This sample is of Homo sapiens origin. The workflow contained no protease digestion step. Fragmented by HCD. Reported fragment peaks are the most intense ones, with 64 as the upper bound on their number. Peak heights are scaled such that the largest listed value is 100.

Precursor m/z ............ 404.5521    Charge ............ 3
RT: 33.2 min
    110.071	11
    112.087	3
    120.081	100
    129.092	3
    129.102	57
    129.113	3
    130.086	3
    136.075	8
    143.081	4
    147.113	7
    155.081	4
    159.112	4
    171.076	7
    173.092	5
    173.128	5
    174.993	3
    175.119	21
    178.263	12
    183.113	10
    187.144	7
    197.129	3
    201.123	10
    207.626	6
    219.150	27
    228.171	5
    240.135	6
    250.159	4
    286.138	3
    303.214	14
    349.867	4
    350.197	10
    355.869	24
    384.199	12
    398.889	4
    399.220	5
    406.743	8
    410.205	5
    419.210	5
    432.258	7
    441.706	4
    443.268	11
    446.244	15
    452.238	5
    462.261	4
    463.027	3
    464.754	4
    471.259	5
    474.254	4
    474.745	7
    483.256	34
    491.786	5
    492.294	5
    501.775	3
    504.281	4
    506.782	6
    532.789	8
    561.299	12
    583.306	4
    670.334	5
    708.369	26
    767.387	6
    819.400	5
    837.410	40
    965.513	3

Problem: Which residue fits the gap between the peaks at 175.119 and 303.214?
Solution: Difference 128.095, in line with lysine (K) (residue mass 128.095).

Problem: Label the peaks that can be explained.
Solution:
  112.087 R-NH3 immonium
  120.081 F immonium
  129.113 R immonium
  175.119 y1+
  207.626 y3-H2O++
  219.150 a2+
  228.171 int(VK)
  303.214 y2+
  410.205 y6-H2O++
  419.210 y6++
  432.258 y3+
  474.254 y7-H2O++
  474.745 y7-NH3++
  483.256 y7++
  504.281 b4+
  532.789 y8++
  561.299 y4+
  708.369 y5+
  819.400 y6-H2O+
  837.410 y6+
  965.513 y7+

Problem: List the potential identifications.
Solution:
#1 FVKEFEEKR [0.99]

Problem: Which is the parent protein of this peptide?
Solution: Biogenesis of lysosome-related organelles complex 1 subunit 5 (BLOC1S5, Q8TDH9), residues 60 to 68.

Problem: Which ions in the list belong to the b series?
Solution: b4.